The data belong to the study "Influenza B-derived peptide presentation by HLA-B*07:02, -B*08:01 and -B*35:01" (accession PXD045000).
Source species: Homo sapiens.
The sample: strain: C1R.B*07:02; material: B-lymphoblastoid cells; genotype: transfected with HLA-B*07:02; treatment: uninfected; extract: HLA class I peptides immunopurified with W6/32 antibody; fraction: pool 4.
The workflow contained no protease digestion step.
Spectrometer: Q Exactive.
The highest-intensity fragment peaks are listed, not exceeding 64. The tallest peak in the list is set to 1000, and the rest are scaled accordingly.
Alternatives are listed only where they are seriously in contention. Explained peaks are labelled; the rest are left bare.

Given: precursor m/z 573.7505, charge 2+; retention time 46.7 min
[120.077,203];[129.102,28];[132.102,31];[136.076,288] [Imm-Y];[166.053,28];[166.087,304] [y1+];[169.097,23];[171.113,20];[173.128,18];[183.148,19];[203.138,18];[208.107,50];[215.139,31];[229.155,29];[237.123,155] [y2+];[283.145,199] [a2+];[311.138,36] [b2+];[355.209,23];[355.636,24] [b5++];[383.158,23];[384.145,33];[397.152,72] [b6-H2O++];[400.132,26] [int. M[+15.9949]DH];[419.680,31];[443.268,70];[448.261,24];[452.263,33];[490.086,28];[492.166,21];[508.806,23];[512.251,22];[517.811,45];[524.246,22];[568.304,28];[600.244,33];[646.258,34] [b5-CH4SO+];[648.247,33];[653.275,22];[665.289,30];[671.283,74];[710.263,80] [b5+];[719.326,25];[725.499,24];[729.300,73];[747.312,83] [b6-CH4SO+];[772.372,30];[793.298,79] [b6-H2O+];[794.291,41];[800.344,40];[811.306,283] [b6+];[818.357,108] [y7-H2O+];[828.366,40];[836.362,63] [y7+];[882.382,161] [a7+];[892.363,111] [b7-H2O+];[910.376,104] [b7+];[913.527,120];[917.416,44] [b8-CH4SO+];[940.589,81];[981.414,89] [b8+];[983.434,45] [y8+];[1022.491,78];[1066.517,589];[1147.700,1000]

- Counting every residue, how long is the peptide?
  It has 9 residues.

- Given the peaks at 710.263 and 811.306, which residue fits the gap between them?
  A gap of 101.043 fits threonine (T), residue mass 101.048.

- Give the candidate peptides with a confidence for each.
  YFM[+15.9949]DHTVAF
How sure: 99%
Other contenders: none found

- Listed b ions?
  b2, b5, b6, b7 and b8.